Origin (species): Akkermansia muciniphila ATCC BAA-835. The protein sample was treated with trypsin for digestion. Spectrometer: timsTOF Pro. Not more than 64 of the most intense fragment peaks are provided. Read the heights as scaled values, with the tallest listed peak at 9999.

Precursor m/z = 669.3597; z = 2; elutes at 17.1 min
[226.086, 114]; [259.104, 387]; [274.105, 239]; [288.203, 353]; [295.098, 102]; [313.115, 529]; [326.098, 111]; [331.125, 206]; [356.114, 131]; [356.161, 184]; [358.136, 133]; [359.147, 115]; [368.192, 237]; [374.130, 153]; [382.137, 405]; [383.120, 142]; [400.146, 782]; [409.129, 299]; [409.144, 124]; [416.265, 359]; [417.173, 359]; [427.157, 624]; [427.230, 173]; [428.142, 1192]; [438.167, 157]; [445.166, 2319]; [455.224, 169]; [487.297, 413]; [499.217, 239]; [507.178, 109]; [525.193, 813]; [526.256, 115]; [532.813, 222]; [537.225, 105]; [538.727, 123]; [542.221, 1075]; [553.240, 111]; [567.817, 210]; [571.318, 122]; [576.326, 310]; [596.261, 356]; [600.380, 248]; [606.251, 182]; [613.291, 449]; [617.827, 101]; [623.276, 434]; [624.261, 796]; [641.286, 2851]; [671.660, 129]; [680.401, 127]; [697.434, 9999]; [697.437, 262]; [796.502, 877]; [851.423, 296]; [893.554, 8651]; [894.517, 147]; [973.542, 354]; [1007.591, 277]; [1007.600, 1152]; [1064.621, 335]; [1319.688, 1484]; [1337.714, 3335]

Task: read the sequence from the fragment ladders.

The 2+ precursor at m/z 669.3597 corresponds to a neutral mass of 1336.705 Da.

The y ladder begins at 19.018 (water plus a proton) and is read from the C-terminus:
y2 288.203: +269.185 = a gap that may be L/I + R (this step gives no order)
y3 416.265: +128.062 = Q
y4 487.297: +71.032 = A
y5 600.380: +113.083 = L/I
y6 697.437: +97.057 = P
y7 796.502: +99.065 = V
y8 893.554: +97.052 = P
y9 1007.600: +114.046 = N
y10 1064.621: +57.021 = G
What remains between the final y ion and the whole peptide (MH+)? 273.09 = an unread stretch

Beginning at a proton (1.007), read the b ions from the N-terminus:
b 274.105: +273.098 = a gap that may be C(+57.02) + L/I, or S + W (this step gives no order)
b 331.125: +57.020 = G
b 445.166: +114.041 = N
b 542.221: +97.055 = P
b 641.286: +99.065 = V
b 851.423: +210.137 = a gap that may be L/I + P (this step gives no order)

What the steps support is [273.098 Da]GNPVPLAQ[269.185 Da]; they leave the rest open. Each L may be isoleucine.

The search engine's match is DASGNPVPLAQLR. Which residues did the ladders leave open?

Gap 273.098 -> DAS (273.096)
Gap 269.185 -> LR (269.185)
Calculated mass 1336.710 Da; observed 1336.705 Da.

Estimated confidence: 99%
Ion assignments: 259.104: internal-SGN, 274.105: b_3, 288.203: y_2, 313.115: b_4-18, 331.125: b_4, 368.192: internal-GNPV, 416.265: y_3, 417.173: a_5, 427.157: b_5-18, 428.142: b_5-17, 445.166: b_5, 487.297: y_4, 525.193: b_6-17, 532.813: y_10^2, 542.221: b_6, 567.817: y_11-17^2, 576.326: y_11^2, 600.380: y_5, 613.291: a_7, 623.276: b_7-18, 624.261: b_7-17, 641.286: b_7, 680.401: y_6-17, 697.437: y_6, 796.502: y_7, 851.423: b_9, 893.554: y_8, 1007.600: y_9, 1064.621: y_10, 1337.714: precursor